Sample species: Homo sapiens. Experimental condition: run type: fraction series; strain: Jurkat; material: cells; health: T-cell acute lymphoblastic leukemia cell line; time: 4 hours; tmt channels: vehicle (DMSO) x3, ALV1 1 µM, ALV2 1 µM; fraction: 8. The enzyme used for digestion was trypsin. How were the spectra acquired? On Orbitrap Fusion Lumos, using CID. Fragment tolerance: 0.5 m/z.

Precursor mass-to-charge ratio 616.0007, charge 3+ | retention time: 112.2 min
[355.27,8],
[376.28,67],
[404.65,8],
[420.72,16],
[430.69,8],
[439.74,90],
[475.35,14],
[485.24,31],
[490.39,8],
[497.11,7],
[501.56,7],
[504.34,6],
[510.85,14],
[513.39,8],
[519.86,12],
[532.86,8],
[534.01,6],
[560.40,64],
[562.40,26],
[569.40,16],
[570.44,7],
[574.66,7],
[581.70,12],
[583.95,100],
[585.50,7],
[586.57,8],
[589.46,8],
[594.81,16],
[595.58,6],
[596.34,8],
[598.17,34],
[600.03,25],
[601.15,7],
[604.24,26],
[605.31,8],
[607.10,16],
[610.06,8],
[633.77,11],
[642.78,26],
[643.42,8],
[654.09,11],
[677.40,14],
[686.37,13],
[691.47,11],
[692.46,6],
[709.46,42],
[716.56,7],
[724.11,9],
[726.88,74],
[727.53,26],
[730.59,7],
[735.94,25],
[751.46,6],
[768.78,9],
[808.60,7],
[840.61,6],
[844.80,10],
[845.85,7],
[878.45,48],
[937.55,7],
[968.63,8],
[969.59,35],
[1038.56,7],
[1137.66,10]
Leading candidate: (tmt)-AFATMGETVM(ox)SVK(tmt), probability 99%
Mods: a TMT 6/10/11-plex tag on the N-terminus, oxidation on M10 and a TMT 6/10/11-plex tag on K13
Calculated mass: 1844.9782 Da
Precursor error: +1.1 ppm
Matched intensity: 38%
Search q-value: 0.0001
Order taken from the database: A1-M5, G6-E7, T8-V9
Peaks accounted for:
[355.27,8] "y4 2+",
[376.28,67] "y1",
[404.65,8] "unassigned",
[420.72,16] "unassigned",
[430.69,8] "unassigned",
[439.74,90] "unassigned",
[475.35,14] "y2",
[485.24,31] "unassigned",
[490.39,8] "unassigned",
[497.11,7] "unassigned",
[501.56,7] "unassigned",
[504.34,6] "unassigned",
[510.85,14] "b8-H2O 2+ or y7-H2O 2+",
[513.39,8] "unassigned",
[519.86,12] "y7 2+ or b8 2+",
[532.86,8] "unassigned",
[534.01,6] "unassigned",
[560.40,64] "b9-H2O 2+",
[562.40,26] "y3",
[569.40,16] "b9 2+",
[570.44,7] "unassigned",
[574.66,7] "unassigned",
[581.70,12] "unassigned",
[583.95,100] "unassigned",
[585.50,7] "unassigned",
[586.57,8] "unassigned",
[589.46,8] "unassigned",
[594.81,16] "unassigned",
[595.58,6] "unassigned",
[596.34,8] "unassigned",
[598.17,34] "unassigned",
[600.03,25] "unassigned",
[601.15,7] "unassigned",
[604.24,26] "unassigned",
[605.31,8] "unassigned",
[607.10,16] "unassigned",
[610.06,8] "p-H2O 3+",
[633.77,11] "unassigned",
[642.78,26] "b10 2+",
[643.42,8] "unassigned",
[654.09,11] "unassigned",
[677.40,14] "b11-H2O 2+",
[686.37,13] "b11 2+",
[691.47,11] "unassigned",
[692.46,6] "unassigned",
[709.46,42] "y4",
[716.56,7] "unassigned",
[724.11,9] "unassigned",
[726.88,74] "b12-H2O 2+",
[727.53,26] "unassigned",
[730.59,7] "unassigned",
[735.94,25] "b12 2+",
[751.46,6] "b5",
[768.78,9] "unassigned",
[808.60,7] "unassigned",
[840.61,6] "unassigned",
[844.80,10] "unassigned",
[845.85,7] "unassigned",
[878.45,48] "unassigned",
[937.55,7] "b7",
[968.63,8] "unassigned",
[969.59,35] "unassigned",
[1038.56,7] "unassigned",
[1137.66,10] "b9"